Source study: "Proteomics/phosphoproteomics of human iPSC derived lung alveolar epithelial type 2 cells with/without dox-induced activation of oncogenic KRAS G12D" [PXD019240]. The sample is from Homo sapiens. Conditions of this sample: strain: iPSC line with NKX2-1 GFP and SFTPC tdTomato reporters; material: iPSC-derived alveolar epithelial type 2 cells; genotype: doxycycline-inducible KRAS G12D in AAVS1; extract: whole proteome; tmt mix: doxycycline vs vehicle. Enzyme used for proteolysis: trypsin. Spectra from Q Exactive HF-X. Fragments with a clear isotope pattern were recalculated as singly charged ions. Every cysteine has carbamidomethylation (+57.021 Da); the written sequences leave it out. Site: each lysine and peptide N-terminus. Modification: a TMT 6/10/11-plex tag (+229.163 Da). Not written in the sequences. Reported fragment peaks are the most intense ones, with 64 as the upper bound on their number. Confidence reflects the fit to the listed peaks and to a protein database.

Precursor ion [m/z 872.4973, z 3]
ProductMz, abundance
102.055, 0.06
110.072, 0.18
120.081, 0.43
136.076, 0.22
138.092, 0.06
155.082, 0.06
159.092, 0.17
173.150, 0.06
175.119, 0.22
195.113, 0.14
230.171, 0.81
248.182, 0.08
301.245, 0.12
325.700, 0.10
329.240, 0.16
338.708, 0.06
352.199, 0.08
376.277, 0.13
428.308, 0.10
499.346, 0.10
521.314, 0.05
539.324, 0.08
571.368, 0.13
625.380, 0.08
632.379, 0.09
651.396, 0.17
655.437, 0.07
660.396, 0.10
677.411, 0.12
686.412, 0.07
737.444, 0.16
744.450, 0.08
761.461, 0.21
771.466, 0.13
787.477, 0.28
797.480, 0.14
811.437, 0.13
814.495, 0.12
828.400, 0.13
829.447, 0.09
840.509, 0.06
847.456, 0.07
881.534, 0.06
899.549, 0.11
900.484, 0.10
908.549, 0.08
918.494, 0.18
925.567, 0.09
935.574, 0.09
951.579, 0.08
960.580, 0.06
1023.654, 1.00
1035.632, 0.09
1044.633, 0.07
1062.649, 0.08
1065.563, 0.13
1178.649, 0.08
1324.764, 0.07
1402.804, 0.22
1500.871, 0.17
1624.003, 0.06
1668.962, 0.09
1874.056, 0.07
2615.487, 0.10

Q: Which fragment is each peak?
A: Imm-F (120.08); Imm-W (159.09); y1 (175.12); tag ion (230.17); a1 (301.25); b1 (329.24); y3-NH3 (352.20); b2 (428.31); b3 (499.35); int PTKV (655.44); b6-H2O (829.45); b6 (847.46); b7-H2O (900.48); b7 (918.49); y7 (1023.65); b8 (1065.56); b9 (1178.65); y9 (1324.76); p (2615.49)

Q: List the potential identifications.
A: VVACTSAFLLWDPTKVPPR (0.99)

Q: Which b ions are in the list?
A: b1, b2, b3, b6, b7, b8 and b9.

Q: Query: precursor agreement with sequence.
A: m/z calculated: 872.4976. Resulting error: -0.4 ppm.

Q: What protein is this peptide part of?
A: Flavin reductase (NADPH) (BLVRB, P30043), residues 106 to 124.